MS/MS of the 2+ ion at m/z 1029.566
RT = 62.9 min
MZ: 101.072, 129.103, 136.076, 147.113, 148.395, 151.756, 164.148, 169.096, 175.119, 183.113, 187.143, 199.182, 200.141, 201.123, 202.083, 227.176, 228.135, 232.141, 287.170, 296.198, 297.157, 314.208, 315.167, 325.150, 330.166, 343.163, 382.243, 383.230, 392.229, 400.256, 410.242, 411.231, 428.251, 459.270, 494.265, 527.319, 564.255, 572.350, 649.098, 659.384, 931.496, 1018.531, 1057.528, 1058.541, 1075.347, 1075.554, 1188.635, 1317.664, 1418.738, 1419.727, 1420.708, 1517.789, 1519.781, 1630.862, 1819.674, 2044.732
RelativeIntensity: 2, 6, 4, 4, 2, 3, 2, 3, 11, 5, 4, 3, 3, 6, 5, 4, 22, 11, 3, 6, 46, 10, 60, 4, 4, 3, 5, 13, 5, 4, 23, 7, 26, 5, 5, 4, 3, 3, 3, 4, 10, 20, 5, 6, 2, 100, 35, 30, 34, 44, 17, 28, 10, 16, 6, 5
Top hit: LNSLIVTEIGSGNTSINLGR (very strong, 99%)
Modified residues: none; Chemical formula: C87H152N26O31; Calculated monoisotopic mass: 2057.1117 Da; Matched intensity: 77%; Bond coverage: 15 of 19; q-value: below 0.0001; Neutral mass: 2057.117 Da; Residues whose order the peaks leave open: L1-N2, G12-T14, N17-L18
Annotation:
- y11, 1075.55
- b3, 315.17
- b3-H2O, 297.16
- y12, 1188.64
- y14, 1418.74
- y13, 1317.66
- y15, 1517.79
- b4, 428.25
- b4-H2O, 410.24
- b2, 228.14
- y10, 1018.53
- y16, 1630.86
- y1, 175.12
- y2, 232.14
- y9, 931.50
- internal SLI, 314.21
- internal SL, 201.12
- internal SLI-H2O, 296.20
- y11-H2O iso1, 1058.54
- y4, 459.27
- internal SL-H2O, 183.11
- y11-H2O, 1057.53
- internal NS, 202.08
- y6, 659.38
- a4, 400.26
- internal LI, 227.18
- internal VTE, 330.17
- a2, 200.14
- internal LI-CO, 199.18
- a3, 287.17
- y5, 572.35

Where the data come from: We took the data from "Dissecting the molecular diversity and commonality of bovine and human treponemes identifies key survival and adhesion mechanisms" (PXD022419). Conditions of this sample: material: cell pellet. The peptides result from digestion with trypsin. Instrument of acquisition: Q Exactive.